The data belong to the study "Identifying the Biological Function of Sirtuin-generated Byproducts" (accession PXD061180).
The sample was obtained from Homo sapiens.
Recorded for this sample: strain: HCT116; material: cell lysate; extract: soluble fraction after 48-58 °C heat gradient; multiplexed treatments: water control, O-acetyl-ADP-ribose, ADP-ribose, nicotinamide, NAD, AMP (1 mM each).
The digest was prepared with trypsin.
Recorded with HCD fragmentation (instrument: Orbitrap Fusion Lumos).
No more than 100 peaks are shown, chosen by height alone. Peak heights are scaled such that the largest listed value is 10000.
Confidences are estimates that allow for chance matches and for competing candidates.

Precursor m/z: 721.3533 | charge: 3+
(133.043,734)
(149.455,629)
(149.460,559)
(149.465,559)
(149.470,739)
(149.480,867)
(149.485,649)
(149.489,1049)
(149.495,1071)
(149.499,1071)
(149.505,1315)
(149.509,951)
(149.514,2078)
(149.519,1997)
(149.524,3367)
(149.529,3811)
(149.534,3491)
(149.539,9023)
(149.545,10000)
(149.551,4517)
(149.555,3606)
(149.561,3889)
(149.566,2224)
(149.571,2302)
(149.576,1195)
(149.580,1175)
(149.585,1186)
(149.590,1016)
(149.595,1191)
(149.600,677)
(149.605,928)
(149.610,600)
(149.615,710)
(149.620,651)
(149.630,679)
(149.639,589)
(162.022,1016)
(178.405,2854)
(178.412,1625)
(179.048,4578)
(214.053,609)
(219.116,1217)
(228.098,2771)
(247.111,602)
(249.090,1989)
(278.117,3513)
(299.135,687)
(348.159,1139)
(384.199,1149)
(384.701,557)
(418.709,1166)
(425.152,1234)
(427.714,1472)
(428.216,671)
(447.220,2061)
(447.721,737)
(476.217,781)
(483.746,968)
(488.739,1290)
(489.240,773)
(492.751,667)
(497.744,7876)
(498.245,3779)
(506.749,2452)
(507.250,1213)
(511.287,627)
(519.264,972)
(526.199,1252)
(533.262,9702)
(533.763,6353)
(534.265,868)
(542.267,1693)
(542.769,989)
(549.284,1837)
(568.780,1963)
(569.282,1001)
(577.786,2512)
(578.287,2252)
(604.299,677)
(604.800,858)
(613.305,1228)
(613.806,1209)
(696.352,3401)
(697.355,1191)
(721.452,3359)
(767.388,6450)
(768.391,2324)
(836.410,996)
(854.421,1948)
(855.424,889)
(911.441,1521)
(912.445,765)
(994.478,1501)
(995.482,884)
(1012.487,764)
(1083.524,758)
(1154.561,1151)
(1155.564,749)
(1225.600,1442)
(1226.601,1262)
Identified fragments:
m/z 179.048: y1
m/z 278.117: y2
m/z 425.152: y3
m/z 526.199: y4
m/z 549.284: b2
m/z 696.352: b3
m/z 767.388: b4
m/z 854.421: b5
m/z 911.441: b6
m/z 1012.487: b7
m/z 1083.524: b8
m/z 1154.561: b9
m/z 1225.600: b10
m/z 836.410: b5-H2O
m/z 994.478: b7-H2O
m/z 348.159: int. TM[Oxidation]V
m/z 133.043: imm(C(cam))
m/z 697.355: b3 isotope
m/z 768.391: b4 isotope
m/z 855.424: b5 isotope
m/z 912.445: b6 isotope
m/z 995.482: b7-H2O isotope
m/z 1155.564: b9 isotope
m/z 1226.601: b10 isotope
Top hit: [TMTpro]-EDFASGTAAALAGGITM[Oxidation]VC[Carbamidomethyl] (firm)
Modified residues: a TMTpro tag on the N-terminus, oxidation on M17 and carbamidomethylation on C19; Mass error: +1.1 ppm; Share of listed intensity explained: 22%; Backbone bonds with an ion: 13 of 18; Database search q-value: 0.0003; Protein match: Multifunctional protein CAD (CAD, P27708); Location: 1483-1501; Precursor neutral mass: 2161.038 Da; Specificity: one end was not made by the enzyme